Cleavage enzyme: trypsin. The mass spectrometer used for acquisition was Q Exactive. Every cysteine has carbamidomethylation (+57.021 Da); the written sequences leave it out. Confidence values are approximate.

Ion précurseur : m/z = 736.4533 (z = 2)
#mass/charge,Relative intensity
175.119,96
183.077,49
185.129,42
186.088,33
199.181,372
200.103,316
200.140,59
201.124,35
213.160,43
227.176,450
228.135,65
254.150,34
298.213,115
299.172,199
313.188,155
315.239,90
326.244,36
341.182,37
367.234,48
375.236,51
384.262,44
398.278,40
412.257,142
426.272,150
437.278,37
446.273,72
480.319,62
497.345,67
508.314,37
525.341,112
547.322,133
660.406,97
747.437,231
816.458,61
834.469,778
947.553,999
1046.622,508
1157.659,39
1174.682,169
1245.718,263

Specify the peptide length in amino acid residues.
14 residues in total.

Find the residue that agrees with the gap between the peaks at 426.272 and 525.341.
The residue matching the gap of 99.069 is valine (V), residue mass 99.068.

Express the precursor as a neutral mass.
The expression (m/z − 1.00728) × 2 evaluates to 1470.892 Da.

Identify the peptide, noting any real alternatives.
LIAQVISSITASLR
Reliability: 90%
Other possibilities: n/a

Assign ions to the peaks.
y1 (175.119); internal-IA (185.129); a2 (199.181); internal-AQ (200.103); internal-QV-CO (200.140); internal-IS (201.124); internal-VI (213.160); b2 (227.176); internal-QV (228.135); b3 (298.213); internal-AQV (299.172); internal-IAQ (313.188); y3 (375.236); a4 (398.278); internal-IAQV (412.257); b4 (426.272); y4 (446.273); a5 (497.345); b5-NH3 (508.314); b5 (525.341); y5 (547.322); y6 (660.406); y7 (747.437); y8-H2O (816.458); y8 (834.469); y9 (947.553); y10 (1046.622); y11-NH3 (1157.659); y11 (1174.682); y12 (1245.718)